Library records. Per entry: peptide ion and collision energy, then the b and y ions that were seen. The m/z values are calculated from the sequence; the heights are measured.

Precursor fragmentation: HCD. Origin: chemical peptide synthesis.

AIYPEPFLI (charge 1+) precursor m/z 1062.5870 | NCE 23
  348.19/50 b3+
  445.24/20 b4+
  489.31/450 y4+
  574.29/80 b5+
  671.34/10 b6+
  715.40/999 y6+
  818.41/120 b7+
  878.47/320 y7+
  931.49/290 b8+

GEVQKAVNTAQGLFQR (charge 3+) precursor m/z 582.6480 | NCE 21
  175.12/30 y1+
  187.07/100 b2+
  286.14/70 b3+
  303.18/60 y2+
  356.70/10 b7++
  374.71/210 y6++
  410.23/60 y7++
  413.72/30 b8++
  414.20/40 b4+
  450.25/290 y3+
  460.75/40 y8++
  464.25/240 b9++
  499.77/190 b10++
  517.77/50 y9++
  542.29/40 b5+
  563.33/110 y4+
  563.80/160 b11++
  567.31/10 y10++
  592.31/140 b12++
  613.33/50 b6+
  620.35/709 y5+
  648.85/60 b13++
  666.87/60 y12++
  712.40/140 b7+
  722.38/50 b14++
  730.90/120 y13++
  748.41/999 y6+
  780.44/170 y14++
  819.45/110 y7+
  826.44/80 b8+
  920.49/30 y8+
  927.49/80 b9+
  998.53/160 b10+
  1034.54/10 y9+

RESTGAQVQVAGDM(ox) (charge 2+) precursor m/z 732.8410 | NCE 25
  166.05/519 y1+
  281.08/340 y2+
  286.15/30 b2+
  338.10/709 y3+
  365.68/20 b7++
  373.18/40 b3+
  409.14/999 y4+
  415.21/70 b8++
  474.23/50 b4+
  479.24/170 b9++
  508.21/400 y5+
  528.78/190 b10++
  531.25/30 b5+
  564.29/100 b11++
  592.80/20 b12++
  602.29/130 b6+
  636.27/260 y6+
  650.32/100 b13++
  730.35/280 b7+
  735.33/100 y7+
  829.42/450 b8+
  863.39/30 y8+
  957.47/529 b9+
  991.45/20 y10+
  1056.54/859 b10+
  1092.50/10 y11+
  1127.58/769 b11+
  1179.53/10 y12+
  1184.60/150 b12+
  1299.63/150 b13+

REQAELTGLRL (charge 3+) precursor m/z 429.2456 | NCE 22
  132.10/10 y1+
  207.61/20 b3++
  229.66/10 y4++
  243.13/40 b4++
  280.18/260 y5++
  286.15/30 b2+
  288.20/30 y2+
  307.65/160 b5++
  336.72/90 y6++
  364.19/30 b6++
  401.29/100 y3+
  414.21/190 b3+
  414.71/190 b7++
  458.31/699 y4+
  485.25/360 b4+
  559.36/949 y5+
  577.82/40 b10++
  614.29/999 b5+
  672.44/370 y6+
  727.37/390 b6+
  801.48/40 y7+

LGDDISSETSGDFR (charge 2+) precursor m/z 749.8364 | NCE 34
  171.11/140 b2+
  175.12/100 y1+
  286.14/210 b3+
  322.19/999 y2+
  401.17/669 b4+
  437.21/20 y3+
  494.24/50 y4+
  514.25/30 b5+
  581.27/110 y5+
  601.28/10 b6+
  682.32/230 y6+
  811.36/140 y7+
  898.39/350 y8+
  985.42/979 y9+
  1098.51/130 y10+
  1213.53/60 y11+
  1328.56/30 y12+
  1385.58/70 y13+

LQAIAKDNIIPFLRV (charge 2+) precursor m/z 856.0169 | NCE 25
  242.15/285 b2+
  313.19/428 b3+
  426.27/143 b4+
  631.39/999 y5+
  699.93/143 y12++
  735.45/428 y13++
  744.48/285 y6+
  797.48/143 b14++
  967.56/143 b9+
  971.60/143 y8+
  1080.64/428 b10+
  1086.63/285 y9+
  1214.73/285 y10+
  1285.76/285 y11+

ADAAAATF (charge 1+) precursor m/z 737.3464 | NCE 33
  166.09/50 y1+
  187.07/100 b2+
  258.11/999 b3+
  267.13/230 y2+
  329.15/979 b4+
  338.17/40 y3+
  400.18/809 b5+
  471.22/200 b6+
  572.27/50 b7+

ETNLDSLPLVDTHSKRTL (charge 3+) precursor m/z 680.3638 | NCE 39
  132.10/380 y1+
  231.10/250 b2+
  233.15/80 y2+
  345.14/170 b3+
  371.22/120 y6++
  389.25/150 y3+
  421.75/220 y7++
  479.26/140 y8++
  517.35/210 y4+
  528.79/350 y9++
  585.34/180 y10++
  604.38/539 y5+
  633.86/929 y11++
  741.44/380 y6+
  791.43/80 y14++
  842.48/999 y7+
  957.51/779 y8+
  1056.58/569 y9+
  1169.66/300 y10+
  1266.72/949 y11+